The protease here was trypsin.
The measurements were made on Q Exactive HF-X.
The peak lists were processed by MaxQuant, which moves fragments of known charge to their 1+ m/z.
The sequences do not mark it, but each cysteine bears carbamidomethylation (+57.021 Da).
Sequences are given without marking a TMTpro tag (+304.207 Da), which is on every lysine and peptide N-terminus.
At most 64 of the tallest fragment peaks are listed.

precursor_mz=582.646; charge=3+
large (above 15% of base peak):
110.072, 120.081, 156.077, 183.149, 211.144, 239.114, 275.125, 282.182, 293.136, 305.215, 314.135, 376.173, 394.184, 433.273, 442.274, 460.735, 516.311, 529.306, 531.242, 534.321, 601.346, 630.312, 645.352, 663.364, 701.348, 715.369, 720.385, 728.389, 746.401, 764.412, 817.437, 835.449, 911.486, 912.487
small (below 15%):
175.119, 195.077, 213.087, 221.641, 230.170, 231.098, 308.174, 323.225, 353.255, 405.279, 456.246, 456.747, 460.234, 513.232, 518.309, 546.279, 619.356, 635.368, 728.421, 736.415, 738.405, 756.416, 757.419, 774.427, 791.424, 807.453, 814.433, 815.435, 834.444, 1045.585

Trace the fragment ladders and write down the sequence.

Precursor: m/z 582.646; charge: 3+; neutral mass: 1744.916 Da.

y ions in order from the C-terminus, measured from water plus a proton (19.018):
y1 156.077: +137.059 = H
y2 293.136: +137.059 = H
y3 394.184: +101.048 = T
y4 531.242: +137.058 = H
y5 630.312: +99.070 = V
y6 701.348: +71.036 = A
y7 814.433: +113.085 = L/I
y8 911.486: +97.053 = P
Difference between MH+ and the last y ion: 834.44 = a gap, not read here

b ladder, read from the N-terminal end, beginning with a proton (1.007):
b1 433.273: +432.266 = Q with the terminal +304.21
b2 534.321: +101.048 = T
b3 663.364: +129.043 = E
b4 764.412: +101.048 = T
b5 835.449: +71.037 = A
b7 1045.585: +210.136 = a gap, perhaps L/I + P

The matched peptide is QTETAPLAVHTHH, calculated mass 1744.918 Da. The steps do not tell L from I, so the letters chosen there are not shown by the ladders.

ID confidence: confident, 99%
Fragment assignments: 156.08 (y1), 293.14 (y2), 394.18 (y3), 531.24 (y4), 630.31 (y5), 701.35 (y6), 814.43 (y7), 911.49 (y8), 456.25 (y8 2+), 433.27 (b1), 534.32 (b2), 663.36 (b3), 764.41 (b4), 835.45 (b5), 1045.59 (b7), 275.13 (y2-H2O), 376.17 (y3-H2O), 513.23 (y4-H2O), 516.31 (b2-H2O), 645.35 (b3-H2O), 746.40 (b4-H2O), 817.44 (b5-H2O), 405.28 (a1), 635.37 (a3), 736.42 (a4), 807.45 (a5), 183.15 (PL-CO internal), 211.14 (PL internal), 213.09 (TE-H2O internal), 231.10 (TE internal), 239.11 (HT internal), 282.18 (APL internal), 308.17 (AVH internal), 518.31 (PLAVH internal), 619.36 (PLAVHT internal), 110.07 (imm. H), 305.22 (tag ion), 456.75 (y8 2+ iso1)